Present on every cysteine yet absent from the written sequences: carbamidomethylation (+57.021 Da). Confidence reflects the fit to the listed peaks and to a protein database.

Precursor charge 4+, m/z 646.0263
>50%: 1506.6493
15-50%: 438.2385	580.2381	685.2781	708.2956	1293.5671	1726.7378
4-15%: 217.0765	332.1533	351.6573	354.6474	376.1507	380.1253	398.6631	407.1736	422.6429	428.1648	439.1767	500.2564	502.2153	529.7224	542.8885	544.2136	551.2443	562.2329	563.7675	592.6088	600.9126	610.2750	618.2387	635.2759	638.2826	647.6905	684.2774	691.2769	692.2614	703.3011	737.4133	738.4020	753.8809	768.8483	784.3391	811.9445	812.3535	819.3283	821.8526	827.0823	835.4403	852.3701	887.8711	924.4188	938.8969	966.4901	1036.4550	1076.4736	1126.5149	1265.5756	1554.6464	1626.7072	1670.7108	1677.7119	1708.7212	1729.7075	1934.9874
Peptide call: TAVHSEFMHDHVDYGFQSCEGK
P(correct): 60%
Neutral mass: 2580.076 Da
Assignments: y5 (580.2381), y6 +Q (708.2956), y6++ (354.6474), b13 (1506.6493), b15 +YG (1726.7378), y5-H2O (562.2329), y6-NH3 (691.2769), y9-NH3++ (529.7224), b15-H2O (1708.7212)

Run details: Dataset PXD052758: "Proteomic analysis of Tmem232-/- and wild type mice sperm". The sample was obtained from Mus musculus. The sample: material: sperm from caudal epididymis; time: 8 weeks old; multiplexed genotypes: Tmem232 knockout and wild type. Digest: trypsin. Which instrument? timsTOF Pro. Peaks come from MaxQuant's processed lists, in which most multiply charged fragments are given as 1+.